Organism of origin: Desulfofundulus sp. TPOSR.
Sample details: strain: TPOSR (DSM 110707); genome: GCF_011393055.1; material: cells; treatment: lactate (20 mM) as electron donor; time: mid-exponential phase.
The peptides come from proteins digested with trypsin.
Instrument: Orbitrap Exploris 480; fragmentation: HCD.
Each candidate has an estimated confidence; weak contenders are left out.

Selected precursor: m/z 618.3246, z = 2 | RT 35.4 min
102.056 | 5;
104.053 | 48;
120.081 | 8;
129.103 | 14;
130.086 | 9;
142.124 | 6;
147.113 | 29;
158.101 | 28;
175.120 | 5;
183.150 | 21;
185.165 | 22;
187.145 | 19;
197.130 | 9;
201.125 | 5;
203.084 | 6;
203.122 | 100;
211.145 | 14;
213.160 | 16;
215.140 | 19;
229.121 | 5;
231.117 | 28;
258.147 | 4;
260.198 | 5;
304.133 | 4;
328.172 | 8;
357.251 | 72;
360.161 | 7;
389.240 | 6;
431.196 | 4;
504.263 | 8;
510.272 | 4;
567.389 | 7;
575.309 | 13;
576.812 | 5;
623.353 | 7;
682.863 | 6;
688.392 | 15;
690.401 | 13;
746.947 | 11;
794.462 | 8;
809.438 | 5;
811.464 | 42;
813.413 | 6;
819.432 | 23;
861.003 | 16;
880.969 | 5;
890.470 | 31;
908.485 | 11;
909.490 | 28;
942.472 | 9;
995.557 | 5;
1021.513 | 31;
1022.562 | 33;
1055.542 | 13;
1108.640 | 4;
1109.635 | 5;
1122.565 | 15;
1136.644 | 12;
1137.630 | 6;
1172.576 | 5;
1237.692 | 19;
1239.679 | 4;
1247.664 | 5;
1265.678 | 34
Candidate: ITMAMLADIEK, 99%
Modifications: none
Formula: C53H94N12O17S2
Monoisotopic mass: 1234.6301 Da
Error: +3.7 ppm
Matched intensity: 32%
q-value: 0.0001
Residues the ladder does not order: I9-E10
Explained peaks: immonium E = 102.056, immonium M = 104.053, y1-H2O = 129.103, y1-NH3 = 130.086, y1 = 147.113, a2 = 187.145, b2-H2O = 197.130, b2 = 215.140, y2-H2O = 258.147, int. TMA = 304.133, b3-H2O = 328.172, y3 = 389.240, int. MLAD = 431.196, y4 = 504.263, y5 = 575.309, y6 = 688.392, y7 = 819.432, y8 = 890.470, y9 = 1021.513, y10 = 1122.565